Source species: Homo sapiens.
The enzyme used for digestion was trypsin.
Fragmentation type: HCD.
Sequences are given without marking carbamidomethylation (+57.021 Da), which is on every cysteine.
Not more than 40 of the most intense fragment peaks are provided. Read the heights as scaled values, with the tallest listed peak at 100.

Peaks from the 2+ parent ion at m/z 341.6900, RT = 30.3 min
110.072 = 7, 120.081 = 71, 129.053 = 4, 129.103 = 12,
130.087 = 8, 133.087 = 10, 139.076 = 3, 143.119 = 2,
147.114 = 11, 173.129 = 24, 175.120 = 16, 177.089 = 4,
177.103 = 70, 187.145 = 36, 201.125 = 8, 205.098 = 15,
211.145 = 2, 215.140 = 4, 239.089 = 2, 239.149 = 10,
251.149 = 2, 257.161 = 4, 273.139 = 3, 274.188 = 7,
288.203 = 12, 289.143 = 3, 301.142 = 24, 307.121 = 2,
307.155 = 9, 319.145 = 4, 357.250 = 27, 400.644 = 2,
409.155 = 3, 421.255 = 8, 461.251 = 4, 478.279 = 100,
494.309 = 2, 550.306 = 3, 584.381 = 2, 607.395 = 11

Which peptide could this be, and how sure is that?
GFGFVR
Confidence in the match: 95%

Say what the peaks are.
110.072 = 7 n/a, 120.081 = 71 immonium F, 129.053 = 4 n/a, 129.103 = 12 n/a,
130.087 = 8 n/a, 133.087 = 10 n/a, 139.076 = 3 n/a, 143.119 = 2 n/a,
147.114 = 11 n/a, 173.129 = 24 n/a, 175.120 = 16 y1+, 177.089 = 4 n/a,
177.103 = 70 a2+, 187.145 = 36 n/a, 201.125 = 8 n/a, 205.098 = 15 b2+,
211.145 = 2 n/a, 215.140 = 4 n/a, 239.089 = 2 n/a, 239.149 = 10 n/a,
251.149 = 2 n/a, 257.161 = 4 y2-NH3+, 273.139 = 3 n/a, 274.188 = 7 y2+,
288.203 = 12 n/a, 289.143 = 3 n/a, 301.142 = 24 n/a, 307.121 = 2 n/a,
307.155 = 9 n/a, 319.145 = 4 n/a, 357.250 = 27 n/a, 400.644 = 2 n/a,
409.155 = 3 n/a, 421.255 = 8 y3+, 461.251 = 4 y4-NH3+, 478.279 = 100 y4+,
494.309 = 2 n/a, 550.306 = 3 n/a, 584.381 = 2 n/a, 607.395 = 11 n/a

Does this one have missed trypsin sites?
The peptide contains none.

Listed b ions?
b2.